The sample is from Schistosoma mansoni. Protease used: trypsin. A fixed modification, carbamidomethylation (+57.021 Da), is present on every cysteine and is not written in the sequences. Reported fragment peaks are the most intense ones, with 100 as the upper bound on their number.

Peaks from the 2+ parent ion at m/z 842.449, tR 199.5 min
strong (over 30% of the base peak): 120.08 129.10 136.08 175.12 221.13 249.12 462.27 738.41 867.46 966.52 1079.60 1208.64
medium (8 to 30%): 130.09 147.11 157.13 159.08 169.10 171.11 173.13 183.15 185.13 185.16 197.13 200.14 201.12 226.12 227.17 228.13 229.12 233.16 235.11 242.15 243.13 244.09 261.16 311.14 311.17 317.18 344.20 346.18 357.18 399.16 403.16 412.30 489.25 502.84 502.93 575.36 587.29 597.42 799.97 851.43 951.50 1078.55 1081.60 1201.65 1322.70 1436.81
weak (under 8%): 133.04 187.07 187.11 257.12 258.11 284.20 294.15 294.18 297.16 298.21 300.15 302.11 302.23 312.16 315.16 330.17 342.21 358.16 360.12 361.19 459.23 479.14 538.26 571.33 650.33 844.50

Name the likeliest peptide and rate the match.
  TFLNELVEYISVTR (99%)

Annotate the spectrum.
966.52 y8, 221.13 a2, 120.08 F immonium, 867.46 y7, 1079.60 y9, 136.08 Y immonium, 249.12 b2, 175.12 y1, 738.41 y6, 462.27 y4, 1208.64 y10, 244.09 internal NE, 201.12 internal IS, 228.13 internal LN, 1322.70 y11, 357.18 internal LNE, 261.16 internal FL, 229.12 internal VE, 173.13 internal IS-CO, 233.16 internal FL-CO, 344.20 b3-H2O, 169.10 internal SV-H2O, 200.14 internal LN-CO, 243.13 internal EL, 575.36 y5, 587.29 b5-H2O, 187.11 internal SV, 459.23 b4-NH3

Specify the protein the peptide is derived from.
Serine/threonine protein phosphatase 2A regulatory subunit (G4V7Y4), residues 85 to 98.

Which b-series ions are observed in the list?
b2.

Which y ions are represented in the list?
y1, y4, y5, y6, y7, y8, y9, y10 and y11.